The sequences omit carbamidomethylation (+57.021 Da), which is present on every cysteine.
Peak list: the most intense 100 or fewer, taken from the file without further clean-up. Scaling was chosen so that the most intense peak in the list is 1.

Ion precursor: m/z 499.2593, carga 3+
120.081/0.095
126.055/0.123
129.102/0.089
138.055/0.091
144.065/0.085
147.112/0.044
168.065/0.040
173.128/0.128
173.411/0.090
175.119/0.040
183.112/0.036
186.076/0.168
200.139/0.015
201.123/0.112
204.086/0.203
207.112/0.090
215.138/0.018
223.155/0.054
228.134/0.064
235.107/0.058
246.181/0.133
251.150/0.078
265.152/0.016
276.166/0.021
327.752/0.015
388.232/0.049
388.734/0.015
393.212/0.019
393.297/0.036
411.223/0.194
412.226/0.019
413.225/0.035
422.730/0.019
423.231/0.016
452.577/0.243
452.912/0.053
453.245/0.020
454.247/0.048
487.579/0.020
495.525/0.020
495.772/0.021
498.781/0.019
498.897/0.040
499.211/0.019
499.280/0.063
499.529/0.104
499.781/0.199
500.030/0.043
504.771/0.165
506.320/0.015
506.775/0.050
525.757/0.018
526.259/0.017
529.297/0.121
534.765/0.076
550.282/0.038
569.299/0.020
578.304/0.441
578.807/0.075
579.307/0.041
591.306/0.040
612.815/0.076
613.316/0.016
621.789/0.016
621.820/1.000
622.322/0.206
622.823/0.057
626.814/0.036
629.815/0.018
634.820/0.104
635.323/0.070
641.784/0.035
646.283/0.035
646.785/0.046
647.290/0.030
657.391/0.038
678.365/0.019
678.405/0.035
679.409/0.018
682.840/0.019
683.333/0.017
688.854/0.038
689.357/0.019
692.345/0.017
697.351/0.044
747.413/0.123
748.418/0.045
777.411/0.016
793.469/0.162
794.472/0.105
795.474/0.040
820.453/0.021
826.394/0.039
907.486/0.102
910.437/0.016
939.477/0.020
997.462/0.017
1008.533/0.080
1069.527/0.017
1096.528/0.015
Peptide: LNSLEIEFHHTR
Reliability: confident
Mods: none; Precursor error: -1.2 ppm; Intensity explained: 14%; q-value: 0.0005; Protein match: Ankyrin repeat domain-containing protein 26 (ANKRD26, Q9UPS8); Taxon: Homo sapiens; Observed mass: 1494.756 Da; Residues whose order the peaks leave open: L1-N2
Ions assigned:
ion	m/z
b(4)-NH3	411.223
y(10)++	634.820
F immonium	120.081
y(8)++	534.765
y(10)++ iso1	635.323
b(2)	228.134
y(5)	697.351
y(1)	175.119
y(9)++	591.306
y(6)	826.394
y(4)	550.282
y(3)	413.225
y(2)	276.166
y(7)	939.477
b(4)-NH3 iso1	412.226
y(11)-H2O++	682.840
y(8)-H2O++	525.757
y(8)-H2O++ iso1	526.259
y(11)-NH3++	683.333
a(2)	200.139

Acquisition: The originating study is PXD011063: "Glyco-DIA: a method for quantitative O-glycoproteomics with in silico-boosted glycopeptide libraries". Species sampled: Homo sapiens. Sample conditions: material: cells; extract: tryptic digest, VVA lectin enrichment (Tn glycopeptides). Digestion enzyme: trypsin. Instrument: Orbitrap Fusion (fragmentation by HCD).